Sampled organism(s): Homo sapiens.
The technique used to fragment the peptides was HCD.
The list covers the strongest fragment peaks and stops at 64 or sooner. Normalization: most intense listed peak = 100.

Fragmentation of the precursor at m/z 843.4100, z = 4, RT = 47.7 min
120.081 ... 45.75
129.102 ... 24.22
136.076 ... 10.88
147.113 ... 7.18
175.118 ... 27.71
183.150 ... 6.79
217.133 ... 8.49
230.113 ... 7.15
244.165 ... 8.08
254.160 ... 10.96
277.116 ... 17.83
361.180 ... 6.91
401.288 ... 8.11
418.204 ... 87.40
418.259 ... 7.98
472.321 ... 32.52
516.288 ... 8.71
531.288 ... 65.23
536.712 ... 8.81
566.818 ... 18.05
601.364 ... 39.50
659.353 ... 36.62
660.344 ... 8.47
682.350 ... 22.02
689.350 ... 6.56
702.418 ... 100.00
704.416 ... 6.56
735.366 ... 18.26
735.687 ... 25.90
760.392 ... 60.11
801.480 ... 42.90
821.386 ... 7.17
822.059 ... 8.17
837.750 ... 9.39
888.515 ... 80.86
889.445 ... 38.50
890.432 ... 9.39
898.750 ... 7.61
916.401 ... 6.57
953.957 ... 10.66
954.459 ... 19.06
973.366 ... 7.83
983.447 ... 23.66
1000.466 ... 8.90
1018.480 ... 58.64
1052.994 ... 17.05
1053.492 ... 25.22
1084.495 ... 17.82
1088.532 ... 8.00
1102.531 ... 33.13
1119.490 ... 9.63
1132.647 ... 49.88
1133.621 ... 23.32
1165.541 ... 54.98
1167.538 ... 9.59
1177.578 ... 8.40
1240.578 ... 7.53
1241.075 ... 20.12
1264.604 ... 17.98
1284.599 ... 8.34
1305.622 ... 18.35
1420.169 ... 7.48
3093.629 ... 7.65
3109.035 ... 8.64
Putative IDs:
  VGQEKKGYFEDRRPSAN(deam)C(cam)DPFSVTEALIR (0.45)
  VGQEKKGYFEDRRPSANC(cam)DPFSVTEALIR as its M+1 isotope (0.40)
Taxon: Homo sapiens
Peak labels (best match): imm(F) (120.08), a2 (129.10), imm(Y) (136.08), y1 (175.12), internal RP (254.16), internal FE (277.12), y3 (401.29), y4 (472.32), y10²⁺ (566.82), y5 (601.36), y6 (702.42), y19³⁺ (735.69), y7 (801.48), y8 (888.52), b15²⁺ (889.45), b23³⁺ (890.43), b18-H2O²⁺ (1053.49), y10 (1132.65), y20²⁺ (1167.54), y21²⁺ (1241.08), b11-NH3 (1264.60)